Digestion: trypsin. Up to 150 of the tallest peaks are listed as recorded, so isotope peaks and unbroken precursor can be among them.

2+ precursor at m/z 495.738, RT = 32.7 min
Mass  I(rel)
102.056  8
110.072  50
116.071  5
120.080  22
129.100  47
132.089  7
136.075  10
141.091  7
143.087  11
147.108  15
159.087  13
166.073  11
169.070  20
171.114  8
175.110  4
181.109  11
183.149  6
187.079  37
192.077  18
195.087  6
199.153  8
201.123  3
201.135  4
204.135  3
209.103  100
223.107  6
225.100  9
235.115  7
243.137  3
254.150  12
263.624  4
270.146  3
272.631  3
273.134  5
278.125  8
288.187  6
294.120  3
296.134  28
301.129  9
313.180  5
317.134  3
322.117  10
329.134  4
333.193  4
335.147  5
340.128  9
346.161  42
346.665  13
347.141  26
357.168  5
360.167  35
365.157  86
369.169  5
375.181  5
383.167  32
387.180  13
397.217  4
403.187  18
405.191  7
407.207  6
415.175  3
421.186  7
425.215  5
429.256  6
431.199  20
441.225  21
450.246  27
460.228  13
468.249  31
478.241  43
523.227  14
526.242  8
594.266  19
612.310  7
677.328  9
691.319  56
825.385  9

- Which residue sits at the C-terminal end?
  It is phenylalanine (F).

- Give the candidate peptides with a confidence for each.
    EGIPAYHGF (99%)

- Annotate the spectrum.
  223.107 is y2 | 360.167 is y3 | 523.227 is y4 | 594.266 is y5 | 691.319 is y6 | 346.161 is y6++ | 468.249 is b5 | 825.385 is b8 | 102.056 is a1 | 526.242 is int. PAYHG | 110.072 is imm(H) | 120.080 is imm(F) | 136.075 is imm(Y) | 346.665 is y6++ isotope

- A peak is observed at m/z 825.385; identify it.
  Assignment for m/z 825.385: b8, i.e. the first 8 residues (EGIPAYHG), charge 1+.

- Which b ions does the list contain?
  b5 and b8.

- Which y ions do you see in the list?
  y2, y3, y4, y5 and y6.